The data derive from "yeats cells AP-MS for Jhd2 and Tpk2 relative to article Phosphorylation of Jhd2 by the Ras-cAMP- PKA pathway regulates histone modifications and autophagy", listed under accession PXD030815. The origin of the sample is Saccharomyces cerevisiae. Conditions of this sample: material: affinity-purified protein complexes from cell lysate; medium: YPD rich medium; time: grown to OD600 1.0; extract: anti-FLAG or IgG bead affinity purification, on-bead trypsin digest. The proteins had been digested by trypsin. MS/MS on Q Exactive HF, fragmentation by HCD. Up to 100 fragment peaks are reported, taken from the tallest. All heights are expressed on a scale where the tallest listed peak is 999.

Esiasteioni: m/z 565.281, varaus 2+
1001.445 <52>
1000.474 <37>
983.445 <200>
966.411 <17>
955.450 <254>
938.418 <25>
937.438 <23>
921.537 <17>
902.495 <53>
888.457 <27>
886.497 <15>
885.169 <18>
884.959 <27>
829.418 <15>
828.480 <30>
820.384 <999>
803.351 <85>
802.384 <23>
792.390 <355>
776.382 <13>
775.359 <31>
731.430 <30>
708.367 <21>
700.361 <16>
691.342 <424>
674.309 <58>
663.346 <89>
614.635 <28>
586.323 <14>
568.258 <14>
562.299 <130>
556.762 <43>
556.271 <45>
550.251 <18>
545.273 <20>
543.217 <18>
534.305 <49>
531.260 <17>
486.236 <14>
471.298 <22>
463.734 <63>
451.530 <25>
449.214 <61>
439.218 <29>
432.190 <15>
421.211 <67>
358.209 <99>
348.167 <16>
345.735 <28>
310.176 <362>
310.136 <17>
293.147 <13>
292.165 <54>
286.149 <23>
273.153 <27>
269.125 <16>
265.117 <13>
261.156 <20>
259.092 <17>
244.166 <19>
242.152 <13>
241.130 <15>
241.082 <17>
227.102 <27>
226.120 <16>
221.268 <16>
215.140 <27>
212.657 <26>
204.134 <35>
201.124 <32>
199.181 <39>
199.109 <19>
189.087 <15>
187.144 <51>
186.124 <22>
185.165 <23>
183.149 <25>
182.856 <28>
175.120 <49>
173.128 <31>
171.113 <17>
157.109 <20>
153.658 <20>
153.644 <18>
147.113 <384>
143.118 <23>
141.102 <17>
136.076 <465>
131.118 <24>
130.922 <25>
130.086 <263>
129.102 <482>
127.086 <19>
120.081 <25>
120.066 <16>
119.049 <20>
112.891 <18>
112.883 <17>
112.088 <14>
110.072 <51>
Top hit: REYLEEYK (prob. 0.99)
Modifications: none | Formula: C51H76N12O17 | Intensity explained: 74% | Bonds covered: 6 of 7 | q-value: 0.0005 | Protein: Large ribosomal subunit protein uL10 (RPP0, P05317)
Ions assigned:
147.113: y1
310.176: y2
439.218: y3
568.258: y4
286.149: b2
449.214: b3
562.299: b4
691.342: b5
820.384: b6
983.445: b7
129.102: y1-H2O
130.086: y1-NH3
292.165: y2-H2O
293.147: y2-NH3
421.211: y3-H2O
550.251: y4-H2O
269.125: b2-NH3
432.190: b3-NH3
545.273: b4-NH3
674.309: b5-NH3
803.351: b6-NH3
966.411: b7-NH3
534.305: a4
663.346: a5
792.390: a6
955.450: a7
556.271: parent-H2O 2+
556.762: parent-NH3 2+
241.082: internal-EE-H2O
259.092: internal-EE
112.088: R-NH3 immonium
136.076: Y immonium